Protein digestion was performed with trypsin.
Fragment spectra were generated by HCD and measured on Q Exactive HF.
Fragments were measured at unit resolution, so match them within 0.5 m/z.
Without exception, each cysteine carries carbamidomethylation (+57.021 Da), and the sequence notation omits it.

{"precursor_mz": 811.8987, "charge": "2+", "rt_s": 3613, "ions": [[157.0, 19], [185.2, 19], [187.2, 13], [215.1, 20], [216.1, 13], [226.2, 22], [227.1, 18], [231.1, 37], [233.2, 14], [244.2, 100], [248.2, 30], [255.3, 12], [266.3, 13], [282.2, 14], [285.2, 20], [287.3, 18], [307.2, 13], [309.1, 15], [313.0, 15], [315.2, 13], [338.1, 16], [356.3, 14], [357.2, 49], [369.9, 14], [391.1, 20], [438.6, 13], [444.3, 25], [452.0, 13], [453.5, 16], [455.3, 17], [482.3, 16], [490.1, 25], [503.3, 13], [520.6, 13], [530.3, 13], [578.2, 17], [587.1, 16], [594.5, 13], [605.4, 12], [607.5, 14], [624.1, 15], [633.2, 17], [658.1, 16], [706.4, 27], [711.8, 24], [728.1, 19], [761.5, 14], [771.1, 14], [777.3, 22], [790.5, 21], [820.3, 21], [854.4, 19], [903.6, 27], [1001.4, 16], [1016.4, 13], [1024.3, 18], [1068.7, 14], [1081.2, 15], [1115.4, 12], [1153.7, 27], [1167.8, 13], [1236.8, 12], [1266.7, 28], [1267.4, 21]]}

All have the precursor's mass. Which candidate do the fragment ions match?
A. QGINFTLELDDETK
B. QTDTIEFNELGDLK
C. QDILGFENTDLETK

Best fit: C

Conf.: secure
Fragment annotation: 226.2 -> b2-H2O, 231.1 -> y2-NH3, 244.2 -> b2, 248.2 -> y2, 357.2 -> b3, 490.1 -> y4, 605.4 -> y5, 706.4 -> y6, 820.3 -> y7, 1001.4 -> b9-NH3, 1153.7 -> y10, 1266.7 -> y11